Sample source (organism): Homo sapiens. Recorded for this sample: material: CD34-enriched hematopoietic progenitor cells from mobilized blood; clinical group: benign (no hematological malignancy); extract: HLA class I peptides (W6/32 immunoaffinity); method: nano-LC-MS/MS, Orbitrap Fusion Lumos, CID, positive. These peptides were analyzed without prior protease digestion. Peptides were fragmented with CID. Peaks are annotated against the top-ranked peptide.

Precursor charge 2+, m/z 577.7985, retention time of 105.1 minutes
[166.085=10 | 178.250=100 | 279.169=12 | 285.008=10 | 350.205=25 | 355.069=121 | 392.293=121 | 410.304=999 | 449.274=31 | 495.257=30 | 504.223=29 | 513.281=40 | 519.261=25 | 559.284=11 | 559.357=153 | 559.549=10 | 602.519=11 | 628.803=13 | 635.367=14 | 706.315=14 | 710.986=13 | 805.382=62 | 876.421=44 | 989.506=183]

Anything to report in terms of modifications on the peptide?
None.

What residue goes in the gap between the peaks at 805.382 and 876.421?
Observed 71.039, residue mass 71.037, matched to alanine (A).

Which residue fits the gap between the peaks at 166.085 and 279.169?
Observed difference: 113.084. Matching residue: leucine or isoleucine (L/I). Residue mass: 113.084.

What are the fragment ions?
y1 = 166.09, y2 = 279.17, y3 = 350.21, y4 = 449.27, b5 = 706.32, b6 = 805.38, b7 = 876.42, b8 = 989.51

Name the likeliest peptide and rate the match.
LYNWEVAIF 0.99

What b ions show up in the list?
b5, b6, b7 and b8.